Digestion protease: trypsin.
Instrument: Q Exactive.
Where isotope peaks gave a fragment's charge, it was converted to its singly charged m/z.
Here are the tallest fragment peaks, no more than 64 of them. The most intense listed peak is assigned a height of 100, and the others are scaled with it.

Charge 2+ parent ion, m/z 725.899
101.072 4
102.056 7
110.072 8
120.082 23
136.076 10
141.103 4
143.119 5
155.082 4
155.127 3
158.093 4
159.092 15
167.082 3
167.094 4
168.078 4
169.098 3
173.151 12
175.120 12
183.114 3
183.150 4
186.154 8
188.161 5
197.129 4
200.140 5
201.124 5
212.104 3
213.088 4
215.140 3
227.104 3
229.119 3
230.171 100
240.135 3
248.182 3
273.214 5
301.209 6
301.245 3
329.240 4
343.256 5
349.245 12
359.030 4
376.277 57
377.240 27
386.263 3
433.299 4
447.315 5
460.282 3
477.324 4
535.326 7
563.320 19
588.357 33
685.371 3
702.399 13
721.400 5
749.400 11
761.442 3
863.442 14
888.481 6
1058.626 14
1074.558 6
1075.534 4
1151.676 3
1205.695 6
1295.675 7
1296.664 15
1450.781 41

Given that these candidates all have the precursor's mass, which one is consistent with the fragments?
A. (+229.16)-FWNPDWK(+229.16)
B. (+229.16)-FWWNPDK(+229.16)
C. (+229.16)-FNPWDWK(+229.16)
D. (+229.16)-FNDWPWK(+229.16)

(+229.16)-FWWNPDK(+229.16), labeled B.

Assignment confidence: 98%
Peak identities:
immonium F	120.082
immonium W	159.092
int NP	212.104
int PD	213.088
intact tag	230.171
a1	349.245
y1	376.277
b1	377.240
a2	535.326
b2	563.320
y3	588.357
y4-NH3	685.371
y4	702.399
a3	721.400
b3	749.400
b4	863.442
y5	888.481
y6	1074.558